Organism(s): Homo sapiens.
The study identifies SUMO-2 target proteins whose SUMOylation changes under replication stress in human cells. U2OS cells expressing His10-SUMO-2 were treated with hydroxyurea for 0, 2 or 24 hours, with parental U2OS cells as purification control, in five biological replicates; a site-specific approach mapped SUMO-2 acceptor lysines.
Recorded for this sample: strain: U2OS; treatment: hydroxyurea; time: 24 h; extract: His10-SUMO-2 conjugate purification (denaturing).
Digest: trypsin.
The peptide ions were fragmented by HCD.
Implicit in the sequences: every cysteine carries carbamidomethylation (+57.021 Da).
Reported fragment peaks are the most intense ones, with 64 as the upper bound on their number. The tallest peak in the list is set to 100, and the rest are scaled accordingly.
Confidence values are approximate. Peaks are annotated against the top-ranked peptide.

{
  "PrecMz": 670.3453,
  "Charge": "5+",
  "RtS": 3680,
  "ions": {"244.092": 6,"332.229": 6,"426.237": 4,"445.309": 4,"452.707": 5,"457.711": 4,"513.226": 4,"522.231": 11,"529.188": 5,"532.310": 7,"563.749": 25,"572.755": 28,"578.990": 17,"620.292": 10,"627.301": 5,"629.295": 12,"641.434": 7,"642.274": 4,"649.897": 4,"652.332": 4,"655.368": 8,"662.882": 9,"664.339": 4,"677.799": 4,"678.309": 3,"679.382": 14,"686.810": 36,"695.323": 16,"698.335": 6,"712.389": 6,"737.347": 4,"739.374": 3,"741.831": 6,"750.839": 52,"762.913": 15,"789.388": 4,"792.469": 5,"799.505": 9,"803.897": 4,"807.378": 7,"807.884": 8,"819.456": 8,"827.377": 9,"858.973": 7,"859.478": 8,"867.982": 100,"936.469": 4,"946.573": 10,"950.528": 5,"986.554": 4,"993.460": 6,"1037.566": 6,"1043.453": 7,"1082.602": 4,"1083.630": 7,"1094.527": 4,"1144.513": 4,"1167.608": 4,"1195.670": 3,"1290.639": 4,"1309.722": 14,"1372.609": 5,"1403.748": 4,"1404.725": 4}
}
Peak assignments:
244.092: internal DQ
332.229: y3
426.237: internal PLTN
445.309: y4
457.711: b8++
513.226: b9-H2O++
522.231: b9++
563.749: b10-H2O++
572.755: b10++
578.990: y16+++
620.292: b11-H2O++
627.301: b5
629.295: b11++
641.434: y6
652.332: internal PLTNPE
655.368: y12++
677.799: b12-H2O++
686.810: b12++
698.335: b6
712.389: y13++
741.831: b13-H2O++
750.839: b13++
762.913: y14++
799.505: y8
807.378: b14++
807.884: b14++ iso1
819.456: y15++
827.377: b7
858.973: y16-H2O++
859.478: y16-H2O++ iso1
867.982: y16++
946.573: y9
1043.453: b9
1083.630: y10
1144.513: b10
1309.722: y12
1372.609: b12
Candidate: GERHFAESETLDQLPLTNPEHFGTPVIGKK (confident, 99%)
Chemical formula: C149H231N41O47
Calculated monoisotopic mass: 3346.6946 Da
Precursor error: -1.3 ppm
Source protein: AT-rich interactive domain-containing protein 4B (ARID4B, Q4LE39)
Protein positions: 110-139
Stretches of unproven order: G1-F5, P19-E20, G23-T24, P25-V26, G28-K30